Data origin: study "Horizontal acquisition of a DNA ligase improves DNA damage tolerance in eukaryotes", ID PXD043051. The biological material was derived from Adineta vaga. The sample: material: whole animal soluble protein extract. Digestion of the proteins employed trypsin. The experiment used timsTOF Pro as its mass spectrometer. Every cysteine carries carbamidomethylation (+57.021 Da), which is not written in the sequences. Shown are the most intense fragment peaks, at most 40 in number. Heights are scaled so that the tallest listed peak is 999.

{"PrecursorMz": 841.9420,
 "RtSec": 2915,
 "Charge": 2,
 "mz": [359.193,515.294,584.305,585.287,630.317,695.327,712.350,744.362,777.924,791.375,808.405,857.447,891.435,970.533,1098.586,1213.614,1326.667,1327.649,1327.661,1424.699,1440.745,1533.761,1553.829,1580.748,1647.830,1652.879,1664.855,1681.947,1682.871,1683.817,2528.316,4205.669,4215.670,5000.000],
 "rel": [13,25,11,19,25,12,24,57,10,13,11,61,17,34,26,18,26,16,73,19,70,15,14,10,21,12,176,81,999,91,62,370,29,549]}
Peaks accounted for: 1682.871 [precursor]; 1327.661 [y(11)]; 1440.745 [y(12)]; 857.447 [y(7)]; 744.362 [y(6)]; 970.533 [y(8)]; 1098.586 [y(9)]; 630.317 [y(5)]; 515.294 [y(4)]; 585.287 [b(5)]; 1213.614 [y(10)]; 1553.829 [y(13)]; 359.193 [y(3)]
Rank 1: ELLNDQLLNDRPDK
Match probability: 99%
Formula: C71H119N21O26
Theoretical neutral mass: 1681.8635 Da
Precursor mass error: +3.5 ppm
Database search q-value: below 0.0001
Residues whose order the peaks leave open: P12-K14